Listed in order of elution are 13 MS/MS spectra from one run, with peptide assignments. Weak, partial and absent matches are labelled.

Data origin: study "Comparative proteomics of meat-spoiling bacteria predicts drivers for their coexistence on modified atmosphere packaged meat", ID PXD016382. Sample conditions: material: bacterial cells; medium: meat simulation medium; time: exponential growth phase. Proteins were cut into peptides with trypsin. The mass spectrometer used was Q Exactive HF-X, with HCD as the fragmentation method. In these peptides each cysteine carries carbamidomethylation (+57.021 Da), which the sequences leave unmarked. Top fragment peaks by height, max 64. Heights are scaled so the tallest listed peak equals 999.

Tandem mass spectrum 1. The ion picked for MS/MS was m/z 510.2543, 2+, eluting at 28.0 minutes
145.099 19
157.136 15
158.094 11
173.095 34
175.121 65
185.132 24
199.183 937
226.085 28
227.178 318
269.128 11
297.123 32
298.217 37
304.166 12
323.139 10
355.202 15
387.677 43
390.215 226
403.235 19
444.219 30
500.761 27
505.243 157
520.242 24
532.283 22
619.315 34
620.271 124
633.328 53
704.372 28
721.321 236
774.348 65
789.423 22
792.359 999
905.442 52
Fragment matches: {"y1-NH3+": 158.094, "y1+": 175.121, "b2-H2O+": 226.085, "b3-H2O+": 297.123, "y3+": 403.235, "y4+": 532.283, "y5+": 633.328}
Best candidate: ENAATEIDR isolated at M+1, probability 75%

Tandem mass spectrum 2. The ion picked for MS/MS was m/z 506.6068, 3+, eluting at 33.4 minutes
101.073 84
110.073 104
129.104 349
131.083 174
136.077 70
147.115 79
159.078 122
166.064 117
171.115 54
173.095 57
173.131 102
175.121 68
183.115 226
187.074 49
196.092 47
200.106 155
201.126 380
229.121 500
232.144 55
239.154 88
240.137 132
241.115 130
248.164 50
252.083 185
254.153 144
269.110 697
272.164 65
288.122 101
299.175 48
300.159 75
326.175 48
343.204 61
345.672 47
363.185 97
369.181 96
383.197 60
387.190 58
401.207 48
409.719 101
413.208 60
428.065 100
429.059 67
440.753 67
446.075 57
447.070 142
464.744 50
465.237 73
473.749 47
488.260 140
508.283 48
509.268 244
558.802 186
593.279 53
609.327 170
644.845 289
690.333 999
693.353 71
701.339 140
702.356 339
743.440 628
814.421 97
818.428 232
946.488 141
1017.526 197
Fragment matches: {"imm Q": 101.073, "int. DA-CO": 159.078, "int. VA": 171.115, "int. AT": 173.095, "y1+": 175.121, "int. DA": 187.074, "int. AQ": 200.106, "a2+": 201.126, "b2+": 229.121, "y2+": 232.144, "a3+": 272.164, "int. DAT": 288.122, "int. VAQ": 299.175, "b3+": 300.159, "int. ATVA": 343.204, "y6++": 345.672, "y3+": 363.185, "b4-H2O+": 383.197, "int. DATV": 387.190, "b4+": 401.207, "y7++": 409.719, "y8-H2O++": 464.744, "y8-NH3++": 465.237, "y8++": 473.749, "y9++": 509.268, "y10++": 558.802, "y5+": 593.279, "y11++": 609.327, "y12++": 644.845, "y6+": 690.333, "y13-H2O++": 693.353, "y13++": 702.356, "y7+": 818.428, "y8+": 946.488, "y9+": 1017.526}
Best candidate: LDATVAQKPTEMGR isolated at M+1, probability 99%
Bond coverage: 12 of 13 | Order taken from the database: T10-E11

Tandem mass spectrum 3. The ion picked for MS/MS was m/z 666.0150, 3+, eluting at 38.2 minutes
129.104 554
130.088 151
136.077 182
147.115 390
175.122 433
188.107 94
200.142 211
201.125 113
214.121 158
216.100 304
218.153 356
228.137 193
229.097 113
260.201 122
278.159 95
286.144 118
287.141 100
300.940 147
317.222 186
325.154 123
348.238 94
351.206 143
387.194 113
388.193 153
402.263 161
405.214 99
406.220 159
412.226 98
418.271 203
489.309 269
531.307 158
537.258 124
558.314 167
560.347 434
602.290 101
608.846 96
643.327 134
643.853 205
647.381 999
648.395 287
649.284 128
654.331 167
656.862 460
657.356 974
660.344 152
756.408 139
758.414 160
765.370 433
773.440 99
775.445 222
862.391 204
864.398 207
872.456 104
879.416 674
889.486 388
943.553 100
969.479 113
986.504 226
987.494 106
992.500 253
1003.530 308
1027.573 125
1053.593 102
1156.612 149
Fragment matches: {"y1-H2O+": 129.104, "y1-NH3+": 130.088, "imm Y": 136.077, "y1+": 147.115, "int. QS-CO": 188.107, "y2-H2O+": 200.142, "y2-NH3+": 201.125, "int. VN": 214.121, "int. QS": 216.100, "y2+": 218.153, "int. NI": 228.137, "int. NN": 229.097, "y3+": 317.222, "y4+": 418.271, "y5+": 489.309, "b4+": 537.258, "y6+": 560.347, "b10-NH3++": 602.290, "y7+": 647.381, "y8-NH3+": 758.414, "b6+": 765.370, "y8+": 775.445, "b7-NH3+": 862.391, "y9-NH3+": 872.456, "b7+": 879.416, "y9+": 889.486, "y10-NH3+": 986.504, "b8+": 992.500, "y10+": 1003.530}
Best candidate: KMNYEVNINNQSAATVAK isolated at M+1, probability 99%
Bond coverage: 13 of 17 | Order taken from the database: K1-Y4, E5-V6

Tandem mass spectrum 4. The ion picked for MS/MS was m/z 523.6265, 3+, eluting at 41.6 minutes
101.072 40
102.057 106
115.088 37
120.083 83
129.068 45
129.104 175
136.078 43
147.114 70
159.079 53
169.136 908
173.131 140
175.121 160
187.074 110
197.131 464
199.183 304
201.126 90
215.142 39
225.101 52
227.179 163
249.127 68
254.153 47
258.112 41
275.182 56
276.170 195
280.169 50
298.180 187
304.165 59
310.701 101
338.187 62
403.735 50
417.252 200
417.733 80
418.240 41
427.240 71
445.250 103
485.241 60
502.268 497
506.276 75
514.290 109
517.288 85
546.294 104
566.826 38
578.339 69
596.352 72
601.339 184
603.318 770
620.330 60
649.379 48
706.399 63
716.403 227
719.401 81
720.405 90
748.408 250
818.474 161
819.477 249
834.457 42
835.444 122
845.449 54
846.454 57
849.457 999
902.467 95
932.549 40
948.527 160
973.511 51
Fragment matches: {"a1+": 101.072, "imm E": 102.057, "y1+": 175.121, "int. AGE": 258.112, "y2+": 304.165, "y3+": 417.252, "b8-H2O++": 417.733, "p-H2O+++": 517.288, "y4+": 546.294, "b5-NH3+": 578.339, "y5+": 603.318, "b6-NH3+": 649.379, "b7-NH3+": 706.399, "y6+": 716.403, "y13++": 720.405, "b8-H2O+": 834.457, "b8-NH3+": 835.444, "y7+": 845.449, "y7+ M+1": 846.454, "y8+": 902.467, "b9-NH3+": 948.527, "y9+": 973.511}
Best candidate: QQKPLAGELGEIER isolated at M+1, probability 95%
Bond coverage: 10 of 13 | Source protein: tRNA 5-hydroxyuridine methyltransferase (trmR, A0A2R7ZVR2) | Order taken from the database: Q2-L5

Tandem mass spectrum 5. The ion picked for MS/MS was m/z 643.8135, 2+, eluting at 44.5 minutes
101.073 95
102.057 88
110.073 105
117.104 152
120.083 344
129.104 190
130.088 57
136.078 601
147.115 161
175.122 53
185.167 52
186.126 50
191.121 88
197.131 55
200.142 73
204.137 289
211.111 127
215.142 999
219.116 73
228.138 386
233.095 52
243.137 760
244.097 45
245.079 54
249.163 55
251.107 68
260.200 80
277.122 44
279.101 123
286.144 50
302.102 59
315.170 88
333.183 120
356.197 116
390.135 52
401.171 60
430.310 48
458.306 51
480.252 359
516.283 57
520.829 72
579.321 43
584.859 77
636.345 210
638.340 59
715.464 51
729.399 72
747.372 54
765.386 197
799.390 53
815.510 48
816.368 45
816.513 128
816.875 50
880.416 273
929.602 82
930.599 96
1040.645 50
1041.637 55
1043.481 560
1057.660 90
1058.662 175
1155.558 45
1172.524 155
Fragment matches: {"imm E": 102.057, "imm F": 120.083, "y1-H2O+": 129.104, "y1-NH3+": 130.088, "imm Y": 136.078, "y1+": 147.115, "y2-H2O+": 186.126, "y2+": 204.137, "a2+": 215.142, "b2+": 243.137, "int. DE": 245.079, "int. YD-CO": 251.107, "int. FE": 277.122, "int. YD": 279.101, "int. EGV": 286.144, "int. DEG": 302.102, "y3-H2O+": 315.170, "y3+": 333.183, "int. DEGV": 401.171, "y4+": 480.252, "y5+": 579.321, "y6+": 636.345, "y7-H2O+": 747.372, "y7+": 765.386, "y8+": 880.416, "y9+": 1043.481, "y10+": 1172.524}
Best candidate: IEYDEGVFEGK isolated at M+1, probability 99%
Bond coverage: 10 of 10 | Order taken from the database: none

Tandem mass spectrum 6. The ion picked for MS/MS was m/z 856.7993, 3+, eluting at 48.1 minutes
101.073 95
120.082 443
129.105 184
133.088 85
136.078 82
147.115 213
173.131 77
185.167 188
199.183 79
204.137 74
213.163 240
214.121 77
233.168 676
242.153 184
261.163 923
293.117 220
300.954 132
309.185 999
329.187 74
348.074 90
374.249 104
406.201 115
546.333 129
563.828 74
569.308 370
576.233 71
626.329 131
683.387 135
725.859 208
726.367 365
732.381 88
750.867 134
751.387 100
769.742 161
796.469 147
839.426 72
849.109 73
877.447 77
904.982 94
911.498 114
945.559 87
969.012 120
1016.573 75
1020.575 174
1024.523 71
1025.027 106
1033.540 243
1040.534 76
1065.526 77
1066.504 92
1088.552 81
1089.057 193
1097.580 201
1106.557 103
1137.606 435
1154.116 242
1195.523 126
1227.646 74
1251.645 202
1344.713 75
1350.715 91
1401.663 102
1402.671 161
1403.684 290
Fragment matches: {"imm Q": 101.073, "imm F": 120.082, "y1-H2O+": 129.105, "y1+": 147.115, "int. LV-CO": 185.167, "int. LV": 213.163, "int. VN": 214.121, "a2+": 233.168, "int. IQ": 242.153, "b2+": 261.163, "b3+": 374.249, "y5+": 546.333, "y10++": 569.308, "y11++": 626.329, "y6+": 683.387, "y20+++": 769.742, "y7+": 796.469, "b15-H2O++": 877.447, "y8+": 911.498, "y17++": 969.012, "y18-H2O++": 1024.523, "y18-NH3++": 1025.027, "y18++": 1033.540, "y9+": 1040.534, "y19-H2O++": 1088.552, "y19-NH3++": 1089.057, "y19++": 1097.580, "y10+": 1137.606, "y20++": 1154.116, "y21++": 1227.646, "y11+": 1251.645, "y12+": 1350.715}
Best candidate: IFIQEESEKLVNPEDIHSQAIK isolated at M+1, probability 99%
Bond coverage: 14 of 21 | Source protein: ATP-dependent protease ATPase subunit HslU (hslU, A0AAW8RD43) | Order taken from the database: E6-L10, S18-I21

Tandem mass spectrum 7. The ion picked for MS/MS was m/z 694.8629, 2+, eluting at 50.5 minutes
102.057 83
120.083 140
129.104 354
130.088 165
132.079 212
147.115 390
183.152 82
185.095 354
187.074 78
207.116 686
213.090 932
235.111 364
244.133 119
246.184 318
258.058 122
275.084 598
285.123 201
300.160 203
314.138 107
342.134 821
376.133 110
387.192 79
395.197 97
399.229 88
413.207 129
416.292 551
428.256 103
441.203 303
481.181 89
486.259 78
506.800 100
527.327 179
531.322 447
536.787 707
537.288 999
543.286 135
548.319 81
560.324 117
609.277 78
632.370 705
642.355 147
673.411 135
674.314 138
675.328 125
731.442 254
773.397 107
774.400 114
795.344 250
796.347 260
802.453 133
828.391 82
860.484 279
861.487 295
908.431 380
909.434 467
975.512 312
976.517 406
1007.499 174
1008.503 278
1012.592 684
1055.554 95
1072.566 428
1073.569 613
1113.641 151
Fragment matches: {"imm E": 102.057, "b2-NH3+": 258.058, "b2+": 275.084, "b3+": 376.133, "y9++": 506.800, "y10-H2O++": 548.319, "y5+": 560.324, "y6+": 673.411, "y7+": 802.453, "y9+": 1012.592, "y10+": 1113.641}
Best candidate: NCTPLEIANSIR isolated at M+1, probability 80%

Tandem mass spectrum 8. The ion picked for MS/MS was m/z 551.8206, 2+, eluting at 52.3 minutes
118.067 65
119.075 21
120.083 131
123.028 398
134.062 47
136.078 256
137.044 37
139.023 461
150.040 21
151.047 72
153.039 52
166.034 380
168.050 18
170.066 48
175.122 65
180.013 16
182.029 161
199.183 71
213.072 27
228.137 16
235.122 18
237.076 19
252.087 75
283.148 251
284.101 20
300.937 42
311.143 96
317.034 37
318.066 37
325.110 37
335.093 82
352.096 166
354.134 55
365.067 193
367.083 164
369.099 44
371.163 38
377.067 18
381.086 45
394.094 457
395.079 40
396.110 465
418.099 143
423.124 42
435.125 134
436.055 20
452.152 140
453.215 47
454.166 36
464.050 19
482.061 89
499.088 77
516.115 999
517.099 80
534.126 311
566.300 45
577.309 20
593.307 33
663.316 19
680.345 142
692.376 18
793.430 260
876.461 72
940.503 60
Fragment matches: no assignments
Best candidate: unknown

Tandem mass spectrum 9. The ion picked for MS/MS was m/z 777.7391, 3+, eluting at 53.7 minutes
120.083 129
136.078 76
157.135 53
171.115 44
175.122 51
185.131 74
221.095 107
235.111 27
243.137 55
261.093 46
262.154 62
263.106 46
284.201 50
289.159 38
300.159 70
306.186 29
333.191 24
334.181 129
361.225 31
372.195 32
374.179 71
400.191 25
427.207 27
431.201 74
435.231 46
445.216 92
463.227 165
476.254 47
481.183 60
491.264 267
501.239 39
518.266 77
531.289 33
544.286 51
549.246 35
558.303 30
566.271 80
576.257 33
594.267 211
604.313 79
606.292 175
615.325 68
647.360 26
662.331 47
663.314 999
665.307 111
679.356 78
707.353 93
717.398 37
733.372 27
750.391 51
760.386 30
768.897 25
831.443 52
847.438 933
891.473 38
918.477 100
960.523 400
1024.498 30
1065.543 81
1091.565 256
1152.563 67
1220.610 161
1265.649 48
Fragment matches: {"imm F": 120.083, "a2+": 157.135, "y1+": 175.122, "b2+": 185.131, "y2+": 262.154, "b3+": 284.201, "y3+": 361.225, "y4+": 476.254, "y5+": 604.313, "y6+": 717.398, "y7+": 831.443, "y8+": 918.477, "b10+": 1024.498, "y9+": 1065.543, "b12+": 1152.563, "b13+": 1265.649}
Best candidate: ALVLGEHCGSAGLFSNLQDVSR isolated at M+1, probability 90%
Bond coverage: 13 of 21 | Order taken from the database: A1-L2, L4-S10, A11-G12

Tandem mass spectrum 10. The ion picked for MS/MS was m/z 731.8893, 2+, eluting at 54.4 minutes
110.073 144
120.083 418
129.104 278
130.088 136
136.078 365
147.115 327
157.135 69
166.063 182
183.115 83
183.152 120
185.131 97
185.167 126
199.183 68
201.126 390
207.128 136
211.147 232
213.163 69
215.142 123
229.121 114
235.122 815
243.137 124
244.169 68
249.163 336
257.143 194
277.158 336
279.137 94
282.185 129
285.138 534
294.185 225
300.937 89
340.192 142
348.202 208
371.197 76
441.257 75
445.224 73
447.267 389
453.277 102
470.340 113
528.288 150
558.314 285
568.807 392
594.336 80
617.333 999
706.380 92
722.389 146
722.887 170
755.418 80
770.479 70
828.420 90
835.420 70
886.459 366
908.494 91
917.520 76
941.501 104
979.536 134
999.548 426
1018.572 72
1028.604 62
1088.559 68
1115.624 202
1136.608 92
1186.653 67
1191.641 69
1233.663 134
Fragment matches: {"imm H": 110.073, "imm F": 120.083, "y1-H2O+": 129.104, "y1-NH3+": 130.088, "y1+": 147.115, "a2+": 201.126, "int. PH-CO": 207.128, "b2+": 229.121, "int. PH": 235.122, "y2-NH3+": 277.158, "y2+": 294.185, "y3+": 441.257, "b4-H2O+": 445.224, "y4+": 528.288, "b5-H2O+": 558.314, "y9++": 568.807, "y10++": 617.333, "int. PHIMQV": 706.380, "p-H2O++": 722.389, "p-H2O++ M+1": 722.887, "y6+": 755.418, "b7+": 835.420, "y7+": 886.459, "y8+": 999.548, "y9+": 1136.608, "y10+": 1233.663}
Best candidate: EVPHIMQVSFFK isolated at M+1, probability 99%
Bond coverage: 10 of 11 | Source protein: L-serine deaminase (sdaAB, A0A2R8A0Q3) | Order taken from the database: E1-V2

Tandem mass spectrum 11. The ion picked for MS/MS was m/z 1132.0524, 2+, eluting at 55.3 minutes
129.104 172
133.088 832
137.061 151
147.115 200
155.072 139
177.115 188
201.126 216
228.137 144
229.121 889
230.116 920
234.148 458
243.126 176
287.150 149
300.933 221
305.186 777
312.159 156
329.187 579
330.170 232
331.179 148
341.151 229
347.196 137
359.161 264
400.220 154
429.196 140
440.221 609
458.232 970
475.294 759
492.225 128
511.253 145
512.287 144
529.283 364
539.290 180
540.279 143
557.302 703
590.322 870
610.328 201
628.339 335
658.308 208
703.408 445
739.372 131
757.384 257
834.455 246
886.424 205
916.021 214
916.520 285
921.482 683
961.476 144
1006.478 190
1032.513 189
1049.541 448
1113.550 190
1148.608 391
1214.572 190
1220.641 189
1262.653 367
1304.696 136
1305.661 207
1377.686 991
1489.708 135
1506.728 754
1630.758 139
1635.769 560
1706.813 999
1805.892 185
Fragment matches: {"y1-H2O+": 129.104, "y1+": 147.115, "a2+": 201.126, "int. QV": 228.137, "b2+": 229.121, "int. TQ": 230.116, "y2+": 234.148, "y3+": 305.186, "b3-H2O+": 312.159, "int. TQV": 329.187, "b3+": 330.170, "int. ETQ-H2O": 341.151, "int. ETQ": 359.161, "b4-H2O+": 440.221, "b4+": 458.232, "y5+": 475.294, "b5-H2O+": 539.290, "b5-NH3+": 540.279, "b5+": 557.302, "y6+": 590.322, "b6-H2O+": 610.328, "b6+": 628.339, "y7+": 703.408, "b7-H2O+": 739.372, "b7+": 757.384, "y8+": 834.455, "b8+": 886.424, "y9+": 921.482, "y10-NH3+": 1032.513, "y10+": 1049.541, "y11+": 1148.608, "b11+": 1214.572, "y12+": 1262.653, "y13+": 1377.686, "y14-NH3+": 1489.708, "y14+": 1506.728, "y15+": 1635.769, "y16+": 1706.813, "y17+": 1805.892}
Best candidate: VETQVAEEN(deam)NVQSMIDGLASK, probability 80%; VETQVAEENN(deam)VQSMIDGLASK, probability 20%
Source protein: Aldehyde-alcohol dehydrogenase (CKN69_12380, A0A2R8A1J6)

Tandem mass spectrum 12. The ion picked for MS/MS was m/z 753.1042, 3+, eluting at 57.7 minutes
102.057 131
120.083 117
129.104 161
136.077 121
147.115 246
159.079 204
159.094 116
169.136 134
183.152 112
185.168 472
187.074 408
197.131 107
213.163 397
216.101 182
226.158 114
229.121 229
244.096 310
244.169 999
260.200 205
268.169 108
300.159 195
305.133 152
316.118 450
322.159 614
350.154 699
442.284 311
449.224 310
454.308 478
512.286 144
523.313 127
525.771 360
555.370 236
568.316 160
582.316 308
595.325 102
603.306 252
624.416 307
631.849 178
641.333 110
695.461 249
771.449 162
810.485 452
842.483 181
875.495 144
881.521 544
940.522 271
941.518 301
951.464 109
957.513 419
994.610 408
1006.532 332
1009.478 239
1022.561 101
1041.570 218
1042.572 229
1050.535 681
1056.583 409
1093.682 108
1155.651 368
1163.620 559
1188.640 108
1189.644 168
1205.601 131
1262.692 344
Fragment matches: {"y1-H2O+": 129.104, "y1+": 147.115, "int. AD-CO": 159.079, "a2+": 185.168, "int. AD": 187.074, "b2+": 213.163, "int. DQ-CO": 216.101, "y2-H2O+": 226.158, "int. DL": 229.121, "int. DQ": 244.096, "y2+": 244.169, "int. GLP": 268.169, "int. LAD": 300.159, "y4+": 454.308, "b10++": 525.771, "b11++": 582.316, "y6+": 624.416, "b12++": 631.849, "y7+": 695.461, "y8+": 810.485, "y9+": 881.521, "b19-H2O++": 941.518, "y10+": 994.610, "b10+": 1050.535, "y11+": 1093.682, "b11+": 1163.620, "b12+": 1262.692}
Best candidate: VLADLGHTDQIVIADAGLPIPK isolated at M+1, probability 90%
Bond coverage: 11 of 21 | Source protein: D-ribose pyranase (rbsD, A0A2R8A0S3) | Order taken from the database: V1-L2, A3-Q10, G17-L18, P19-I20

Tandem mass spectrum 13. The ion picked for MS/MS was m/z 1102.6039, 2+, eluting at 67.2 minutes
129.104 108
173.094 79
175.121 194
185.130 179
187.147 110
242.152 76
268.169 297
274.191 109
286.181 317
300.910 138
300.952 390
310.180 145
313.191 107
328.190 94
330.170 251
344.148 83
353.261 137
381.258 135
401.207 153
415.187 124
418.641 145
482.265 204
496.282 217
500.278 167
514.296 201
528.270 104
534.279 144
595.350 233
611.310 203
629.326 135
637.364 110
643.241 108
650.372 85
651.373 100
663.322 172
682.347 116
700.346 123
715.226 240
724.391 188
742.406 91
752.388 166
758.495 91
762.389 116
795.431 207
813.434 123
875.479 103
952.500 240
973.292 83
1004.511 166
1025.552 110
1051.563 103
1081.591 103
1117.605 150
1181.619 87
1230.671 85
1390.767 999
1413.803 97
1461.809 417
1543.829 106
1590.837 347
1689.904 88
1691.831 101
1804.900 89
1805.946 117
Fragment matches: {"y1-H2O+": 129.104, "int. AT": 173.094, "b2+": 185.130, "b3-H2O+": 268.169, "b3+": 286.181, "y2+": 310.180, "int. IDV": 328.190, "int. TID": 330.170, "int. DVE": 344.148, "b4-H2O+": 381.258, "int. ATID": 401.207, "int. DVEA": 415.187, "b5-H2O+": 496.282, "b5+": 514.296, "b6-H2O+": 595.350, "y5+": 637.364, "b7-H2O+": 724.391, "b7+": 742.406, "y6+": 752.388, "b8-H2O+": 795.431, "b8+": 813.434, "y8+": 952.500, "y9+": 1051.563, "y12+": 1390.767, "y13+": 1461.809, "y14+": 1590.837, "y15+": 1689.904, "y16+": 1804.900}
Best candidate: LATIDVEAPLEVTVDDLVYK isolated at M+1, probability 99%
Bond coverage: 12 of 19 | Source protein: DNA polymerase I (polA, A0AAW8R8W9) | Order taken from the database: L1-A2, P9-E11, T13-V14, D16-V18, Y19-K20